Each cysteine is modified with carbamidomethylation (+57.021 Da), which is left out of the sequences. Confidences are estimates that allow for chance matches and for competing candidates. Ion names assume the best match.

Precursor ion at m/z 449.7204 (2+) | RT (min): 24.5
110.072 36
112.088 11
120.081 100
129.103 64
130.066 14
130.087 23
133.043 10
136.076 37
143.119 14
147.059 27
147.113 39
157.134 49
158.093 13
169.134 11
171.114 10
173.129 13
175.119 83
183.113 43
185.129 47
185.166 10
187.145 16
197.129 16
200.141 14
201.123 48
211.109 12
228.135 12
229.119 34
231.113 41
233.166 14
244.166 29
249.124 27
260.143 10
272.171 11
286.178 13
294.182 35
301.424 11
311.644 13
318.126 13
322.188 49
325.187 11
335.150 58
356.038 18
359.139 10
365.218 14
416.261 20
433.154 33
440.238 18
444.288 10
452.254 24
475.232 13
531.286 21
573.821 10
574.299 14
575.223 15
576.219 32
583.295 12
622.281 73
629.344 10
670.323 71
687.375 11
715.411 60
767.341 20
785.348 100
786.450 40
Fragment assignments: 120.081 [immonium F], 129.103 [y1-H2O+], 130.087 [y1-NH3+], 147.113 [y1+], 201.123 [a2+], 211.109 [b2-H2O+], 229.119 [b2+], 294.182 [y2+], 365.218 [y3+], 452.254 [y4+], 583.295 [y5+], 670.323 [y6+], 767.341 [y7-H2O+], 785.348 [y7+]
ID: IDSMSAFK (almost certain, 99%)
PTMs: none
Elemental formula: C39H63N9O13S
Theoretical neutral mass: 897.4266 Da
Share of listed intensity explained: 33%
Species: Danio rerio
Precursor neutral mass: 897.426 Da
Stretches of unproven order: none

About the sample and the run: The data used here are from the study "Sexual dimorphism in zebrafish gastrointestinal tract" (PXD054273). Organism: Danio rerio. Recorded for this sample: material: gastrointestinal tract. Cleavage enzyme: trypsin. Data were collected with HCD fragmentation on Q Exactive HF.